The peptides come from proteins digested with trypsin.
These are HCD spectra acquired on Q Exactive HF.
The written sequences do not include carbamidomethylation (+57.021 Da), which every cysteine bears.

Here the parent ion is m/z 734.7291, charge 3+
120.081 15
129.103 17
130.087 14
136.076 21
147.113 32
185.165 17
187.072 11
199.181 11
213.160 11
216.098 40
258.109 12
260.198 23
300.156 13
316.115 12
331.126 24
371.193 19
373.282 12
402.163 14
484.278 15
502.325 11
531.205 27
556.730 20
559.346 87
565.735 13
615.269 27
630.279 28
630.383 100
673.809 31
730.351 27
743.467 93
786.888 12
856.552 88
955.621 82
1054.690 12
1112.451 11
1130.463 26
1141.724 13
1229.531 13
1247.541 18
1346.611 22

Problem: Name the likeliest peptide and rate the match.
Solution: SQDAEVGDGTTSVVILAGEILK
Confidence in the match: high

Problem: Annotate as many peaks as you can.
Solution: 129.103 (y1-H2O) | 130.087 (y1-NH3) | 147.113 (y1) | 185.165 (internal VI-CO) | 187.072 (internal DA) | 213.160 (internal VI) | 216.098 (b2) | 258.109 (internal AGE) | 260.198 (y2) | 300.156 (internal AEV) | 316.115 (internal DAE) | 331.126 (b3) | 371.193 (internal LAGE) | 373.282 (y3) | 402.163 (b4) | 502.325 (y4) | 531.205 (b5) | 559.346 (y5) | 630.279 (b6) | 630.383 (y6) | 743.467 (y7) | 856.552 (y8) | 955.621 (y9) | 1054.690 (y10) | 1130.463 (b12-H2O) | 1141.724 (y11) | 1229.531 (b13-H2O) | 1247.541 (b13) | 1346.611 (b14)